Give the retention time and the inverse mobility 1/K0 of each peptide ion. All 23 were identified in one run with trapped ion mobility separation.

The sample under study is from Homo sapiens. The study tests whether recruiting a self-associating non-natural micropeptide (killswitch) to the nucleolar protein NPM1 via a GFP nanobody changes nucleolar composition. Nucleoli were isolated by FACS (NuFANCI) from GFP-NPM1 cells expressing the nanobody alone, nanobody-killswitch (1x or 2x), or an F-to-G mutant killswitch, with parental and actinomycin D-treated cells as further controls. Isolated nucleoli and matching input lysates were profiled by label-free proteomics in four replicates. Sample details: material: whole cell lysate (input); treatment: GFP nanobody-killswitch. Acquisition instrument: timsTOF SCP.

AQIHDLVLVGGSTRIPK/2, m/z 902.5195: 33.5 min, 1/K0 1.230
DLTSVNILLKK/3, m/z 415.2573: 39.3 min, 1/K0 0.719
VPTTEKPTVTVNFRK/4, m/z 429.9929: 23.4 min, 1/K0 0.757
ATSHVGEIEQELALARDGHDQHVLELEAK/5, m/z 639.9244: 38.8 min, 1/K0 0.921
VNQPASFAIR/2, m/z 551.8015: 27.1 min, 1/K0 0.878
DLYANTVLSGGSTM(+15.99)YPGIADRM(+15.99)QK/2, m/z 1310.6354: 41.7 min, 1/K0 1.400
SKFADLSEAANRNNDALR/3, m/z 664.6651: 25.0 min, 1/K0 0.896
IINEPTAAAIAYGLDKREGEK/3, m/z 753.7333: 35.6 min, 1/K0 1.027
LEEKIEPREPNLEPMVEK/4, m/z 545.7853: 30.6 min, 1/K0 0.901
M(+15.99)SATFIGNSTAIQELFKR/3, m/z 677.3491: 48.1 min, 1/K0 0.928
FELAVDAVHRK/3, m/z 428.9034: 25.8 min, 1/K0 0.742
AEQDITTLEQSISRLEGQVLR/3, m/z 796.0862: 59.0 min, 1/K0 1.021
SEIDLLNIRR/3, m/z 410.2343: 35.5 min, 1/K0 0.737
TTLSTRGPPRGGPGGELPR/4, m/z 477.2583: 20.3 min, 1/K0 0.831
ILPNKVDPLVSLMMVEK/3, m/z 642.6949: 52.2 min, 1/K0 0.841
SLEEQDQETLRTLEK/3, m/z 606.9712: 28.5 min, 1/K0 0.882
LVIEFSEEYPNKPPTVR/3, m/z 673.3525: 38.8 min, 1/K0 0.910
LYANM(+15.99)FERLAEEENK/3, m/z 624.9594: 41.3 min, 1/K0 0.889
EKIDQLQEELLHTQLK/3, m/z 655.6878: 39.6 min, 1/K0 0.918
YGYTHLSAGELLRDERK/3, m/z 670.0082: 28.3 min, 1/K0 0.942
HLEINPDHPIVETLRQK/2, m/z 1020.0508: 29.7 min, 1/K0 1.213
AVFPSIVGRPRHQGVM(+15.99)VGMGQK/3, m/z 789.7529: 29.2 min, 1/K0 1.009
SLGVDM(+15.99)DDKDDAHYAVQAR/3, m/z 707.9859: 20.9 min, 1/K0 0.958